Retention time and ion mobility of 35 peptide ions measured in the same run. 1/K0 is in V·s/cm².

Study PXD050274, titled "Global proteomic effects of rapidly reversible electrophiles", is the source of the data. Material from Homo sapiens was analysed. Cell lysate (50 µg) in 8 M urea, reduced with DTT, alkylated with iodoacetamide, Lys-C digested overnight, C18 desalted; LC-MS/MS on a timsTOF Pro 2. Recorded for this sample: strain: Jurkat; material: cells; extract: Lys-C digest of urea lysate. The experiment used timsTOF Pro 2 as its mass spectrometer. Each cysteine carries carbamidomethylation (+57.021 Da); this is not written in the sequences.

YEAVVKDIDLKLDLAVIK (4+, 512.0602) RT 45.6 min; 1/K0 = 0.779
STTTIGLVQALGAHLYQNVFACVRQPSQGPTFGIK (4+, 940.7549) RT 51.1 min; 1/K0 = 1.110
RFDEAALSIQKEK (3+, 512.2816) RT 23.4 min; 1/K0 = 0.846
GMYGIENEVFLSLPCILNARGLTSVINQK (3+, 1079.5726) RT 53.3 min; 1/K0 = 1.112
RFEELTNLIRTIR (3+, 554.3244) RT 37.7 min; 1/K0 = 0.843
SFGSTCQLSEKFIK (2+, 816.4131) RT 29.7 min; 1/K0 = 1.122
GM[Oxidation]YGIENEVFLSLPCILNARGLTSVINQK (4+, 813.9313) RT 51.7 min; 1/K0 = 1.035
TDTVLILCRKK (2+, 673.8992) RT 23.1 min; 1/K0 = 1.010
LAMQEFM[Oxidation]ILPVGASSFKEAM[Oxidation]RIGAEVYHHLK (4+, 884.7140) RT 50.5 min; 1/K0 = 1.122
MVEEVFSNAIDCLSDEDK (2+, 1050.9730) RT 41.8 min; 1/K0 = 1.184
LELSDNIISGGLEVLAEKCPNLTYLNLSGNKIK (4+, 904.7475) RT 48.9 min; 1/K0 = 1.115
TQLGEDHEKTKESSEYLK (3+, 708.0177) RT 17.5 min; 1/K0 = 0.944
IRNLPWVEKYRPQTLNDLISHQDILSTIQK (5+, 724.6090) RT 39.9 min; 1/K0 = 1.035
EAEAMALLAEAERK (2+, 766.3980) RT 34.7 min; 1/K0 = 1.092
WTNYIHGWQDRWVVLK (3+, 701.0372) RT 37.5 min; 1/K0 = 0.924
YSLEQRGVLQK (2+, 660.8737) RT 23.0 min; 1/K0 = 0.986
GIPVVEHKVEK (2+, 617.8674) RT 18.5 min; 1/K0 = 0.946
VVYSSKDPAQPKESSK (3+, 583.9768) RT 14.6 min; 1/K0 = 0.859
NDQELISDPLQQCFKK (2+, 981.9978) RT 32.6 min; 1/K0 = 1.160
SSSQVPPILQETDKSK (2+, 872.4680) RT 27.0 min; 1/K0 = 1.107
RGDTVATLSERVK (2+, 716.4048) RT 20.5 min; 1/K0 = 1.029
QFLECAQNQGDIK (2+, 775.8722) RT 25.8 min; 1/K0 = 1.039
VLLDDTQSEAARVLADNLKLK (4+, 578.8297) RT 39.3 min; 1/K0 = 0.867
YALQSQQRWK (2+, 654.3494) RT 21.6 min; 1/K0 = 0.966
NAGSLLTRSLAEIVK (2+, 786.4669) RT 39.4 min; 1/K0 = 1.102
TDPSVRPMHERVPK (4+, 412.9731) RT 16.4 min; 1/K0 = 0.746
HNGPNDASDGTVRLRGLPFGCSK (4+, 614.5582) RT 27.6 min; 1/K0 = 0.897
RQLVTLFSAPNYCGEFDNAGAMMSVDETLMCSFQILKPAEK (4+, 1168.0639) RT 53.2 min; 1/K0 = 1.133
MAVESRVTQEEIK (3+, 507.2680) RT 22.4 min; 1/K0 = 0.801
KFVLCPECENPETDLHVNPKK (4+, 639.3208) RT 27.3 min; 1/K0 = 0.875
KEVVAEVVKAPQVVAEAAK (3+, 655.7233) RT 29.0 min; 1/K0 = 0.897
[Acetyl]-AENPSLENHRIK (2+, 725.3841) RT 19.9 min; 1/K0 = 0.996
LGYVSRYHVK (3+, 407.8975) RT 19.3 min; 1/K0 = 0.722
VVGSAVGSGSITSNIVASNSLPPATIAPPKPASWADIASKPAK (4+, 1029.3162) RT 38.6 min; 1/K0 = 1.252
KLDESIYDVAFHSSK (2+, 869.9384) RT 30.6 min; 1/K0 = 1.137